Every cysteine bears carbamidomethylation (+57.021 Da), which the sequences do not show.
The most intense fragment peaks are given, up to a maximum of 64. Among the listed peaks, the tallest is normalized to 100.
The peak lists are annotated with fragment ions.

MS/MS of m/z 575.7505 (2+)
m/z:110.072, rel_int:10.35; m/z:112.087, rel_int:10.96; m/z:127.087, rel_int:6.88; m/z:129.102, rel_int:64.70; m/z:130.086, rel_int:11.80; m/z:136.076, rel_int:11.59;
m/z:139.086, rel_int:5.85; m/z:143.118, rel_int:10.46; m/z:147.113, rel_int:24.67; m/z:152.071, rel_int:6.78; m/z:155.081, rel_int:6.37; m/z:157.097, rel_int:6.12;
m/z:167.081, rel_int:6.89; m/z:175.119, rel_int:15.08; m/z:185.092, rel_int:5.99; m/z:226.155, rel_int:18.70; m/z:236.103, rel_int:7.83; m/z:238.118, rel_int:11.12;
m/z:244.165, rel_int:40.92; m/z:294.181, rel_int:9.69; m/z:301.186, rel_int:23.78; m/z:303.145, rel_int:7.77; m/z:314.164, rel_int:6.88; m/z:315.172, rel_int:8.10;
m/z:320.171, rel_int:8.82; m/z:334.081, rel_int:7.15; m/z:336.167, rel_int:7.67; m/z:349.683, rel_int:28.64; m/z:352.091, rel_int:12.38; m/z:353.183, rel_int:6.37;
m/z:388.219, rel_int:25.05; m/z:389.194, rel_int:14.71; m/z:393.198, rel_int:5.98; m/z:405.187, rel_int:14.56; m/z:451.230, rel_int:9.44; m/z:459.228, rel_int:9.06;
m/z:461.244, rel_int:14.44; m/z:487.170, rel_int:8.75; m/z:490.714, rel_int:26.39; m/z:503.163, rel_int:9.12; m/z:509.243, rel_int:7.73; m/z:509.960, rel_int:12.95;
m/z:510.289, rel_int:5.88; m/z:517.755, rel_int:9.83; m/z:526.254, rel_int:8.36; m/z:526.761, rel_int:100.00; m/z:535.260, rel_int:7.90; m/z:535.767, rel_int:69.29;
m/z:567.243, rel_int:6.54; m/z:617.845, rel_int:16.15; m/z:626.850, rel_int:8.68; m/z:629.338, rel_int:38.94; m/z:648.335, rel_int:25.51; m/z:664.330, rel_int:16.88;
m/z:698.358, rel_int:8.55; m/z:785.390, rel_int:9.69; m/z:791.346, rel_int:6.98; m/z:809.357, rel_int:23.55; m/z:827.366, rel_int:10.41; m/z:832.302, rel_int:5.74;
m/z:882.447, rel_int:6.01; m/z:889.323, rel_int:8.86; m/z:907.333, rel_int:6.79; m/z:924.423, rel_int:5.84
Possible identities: unassigned
Precursor neutral mass: 1149.486 Da

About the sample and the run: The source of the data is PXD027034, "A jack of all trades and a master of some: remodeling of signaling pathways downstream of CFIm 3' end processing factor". This one is from Homo sapiens. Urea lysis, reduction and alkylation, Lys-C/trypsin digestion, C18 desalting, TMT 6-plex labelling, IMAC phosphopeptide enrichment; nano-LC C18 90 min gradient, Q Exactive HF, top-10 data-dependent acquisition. Sample conditions: material: cultured cells (cell line). The instrument used was Q Exactive HF.